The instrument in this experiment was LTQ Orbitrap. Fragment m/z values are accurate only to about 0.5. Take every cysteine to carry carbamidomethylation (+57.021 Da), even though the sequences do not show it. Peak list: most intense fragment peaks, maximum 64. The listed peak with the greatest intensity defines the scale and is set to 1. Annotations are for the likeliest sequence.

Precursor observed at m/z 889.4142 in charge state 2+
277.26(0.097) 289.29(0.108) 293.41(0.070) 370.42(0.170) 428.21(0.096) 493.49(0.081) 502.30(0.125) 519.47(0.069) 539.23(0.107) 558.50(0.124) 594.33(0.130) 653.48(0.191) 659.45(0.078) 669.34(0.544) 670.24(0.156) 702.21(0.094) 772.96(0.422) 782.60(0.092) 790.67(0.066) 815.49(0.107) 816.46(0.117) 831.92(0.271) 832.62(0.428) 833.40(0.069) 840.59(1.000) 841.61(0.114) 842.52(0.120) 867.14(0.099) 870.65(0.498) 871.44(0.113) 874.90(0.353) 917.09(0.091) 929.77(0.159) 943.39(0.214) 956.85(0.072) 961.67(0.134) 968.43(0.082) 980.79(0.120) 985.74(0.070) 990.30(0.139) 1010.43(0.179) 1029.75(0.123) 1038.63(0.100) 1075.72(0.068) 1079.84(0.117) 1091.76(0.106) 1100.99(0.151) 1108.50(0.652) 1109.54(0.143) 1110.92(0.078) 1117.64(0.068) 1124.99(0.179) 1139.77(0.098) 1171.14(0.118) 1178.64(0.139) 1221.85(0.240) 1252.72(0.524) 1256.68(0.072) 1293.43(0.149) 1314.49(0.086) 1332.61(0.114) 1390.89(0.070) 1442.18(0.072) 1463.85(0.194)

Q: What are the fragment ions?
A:
289.29 y2
502.30 y4
669.34 y5
832.62 y6
961.67 y7
1108.50 y8
1463.85 y11
428.21 b4
1390.89 b11
370.42 y3-H2O
943.39 y7-H2O
1010.43 y8-H3PO4
1252.72 y10-H3PO4
1332.61 y10-H2O
539.23 b5-H2O
653.48 b6-NH3
1178.64 b10-H3PO4
840.59 precursor-H3PO4++
670.24 y5 isotope

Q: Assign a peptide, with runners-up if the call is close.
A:
1. SNLLELFEYS(ph)NVNR, secure

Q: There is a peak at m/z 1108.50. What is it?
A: The peak at m/z 1108.50 is y8: the last 8 residues (FEYSNVNR), charge 1+.

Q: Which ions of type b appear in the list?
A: b4 and b11.

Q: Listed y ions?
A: y2, y4, y5, y6, y7, y8 and y11.